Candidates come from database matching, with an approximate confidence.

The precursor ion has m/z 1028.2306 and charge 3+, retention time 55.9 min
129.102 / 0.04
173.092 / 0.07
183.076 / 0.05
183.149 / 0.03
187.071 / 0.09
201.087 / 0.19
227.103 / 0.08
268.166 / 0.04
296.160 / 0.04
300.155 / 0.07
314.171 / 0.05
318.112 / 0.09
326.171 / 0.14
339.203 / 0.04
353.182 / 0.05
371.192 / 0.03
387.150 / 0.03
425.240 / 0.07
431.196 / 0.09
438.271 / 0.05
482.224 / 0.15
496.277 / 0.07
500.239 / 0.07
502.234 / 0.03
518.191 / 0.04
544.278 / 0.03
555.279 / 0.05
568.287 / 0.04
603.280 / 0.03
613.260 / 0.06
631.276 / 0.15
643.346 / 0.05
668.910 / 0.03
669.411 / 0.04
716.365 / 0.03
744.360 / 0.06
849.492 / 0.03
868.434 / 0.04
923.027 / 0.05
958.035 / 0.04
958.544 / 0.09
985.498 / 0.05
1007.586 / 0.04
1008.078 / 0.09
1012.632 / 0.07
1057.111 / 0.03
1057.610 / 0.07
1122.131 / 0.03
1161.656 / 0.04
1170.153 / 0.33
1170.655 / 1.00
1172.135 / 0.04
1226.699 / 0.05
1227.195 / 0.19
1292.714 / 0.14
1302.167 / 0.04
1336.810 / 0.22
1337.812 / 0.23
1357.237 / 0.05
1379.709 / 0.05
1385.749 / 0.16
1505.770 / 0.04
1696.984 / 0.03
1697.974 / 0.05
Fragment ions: 129.102 -> y1-18 | 173.092 -> a2 | 183.076 -> b2-18 | 201.087 -> b2 | 296.160 -> b3-18 | 300.155 -> internal IGE | 314.171 -> b3 | 318.112 -> internal GEM | 326.171 -> internal PEV | 353.182 -> b4-18 | 371.192 -> b4 | 425.240 -> internal PEVV | 431.196 -> internal IGEM | 482.224 -> b5-18 | 496.277 -> internal PEVVA | 500.239 -> b5 | 603.280 -> a6 | 613.260 -> b6-18 | 631.276 -> b6 | 643.346 -> internal PEVVAF | 668.910 -> y11^2+ | 669.411 -> y11^2+ 13C | 716.365 -> a7 | 744.360 -> b7 | 958.035 -> y17^2+ | 958.544 -> y17^2+ 13C | 1007.586 -> y18^2+ | 1012.632 -> y8 | 1057.111 -> y19^2+ | 1057.610 -> y19^2+ 13C | 1161.656 -> y21-17^2+ | 1170.153 -> y21^2+ | 1226.699 -> y22^2+ | 1336.810 -> y11 | 1337.812 -> y11 13C | 1696.984 -> y15 | 1697.974 -> y15 13C
ID: EAIGEMLPEVVAFSSSVPLNPRLWTVLK - 90%
PTMs: none
Monoisotopic mass: 3081.6573 Da
Error: +4.1 ppm
Bonds covered: 12 of 27
Source protein: oligopeptidase A (Amuc_2167, B2UPU6)
Residues: 85-112
Taxon: Akkermansia muciniphila
Precursor neutral mass: 3081.670 Da

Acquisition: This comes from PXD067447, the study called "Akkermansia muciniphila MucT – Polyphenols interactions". Sample origin: Akkermansia muciniphila ATCC BAA-835. Experimental condition: strain: MucT (ATCC BAA-835); material: cells; medium: basal medium; treatment: vehicle control; time: 21 h. The digesting enzyme was trypsin. Data were collected with HCD fragmentation on Orbitrap Exploris 480.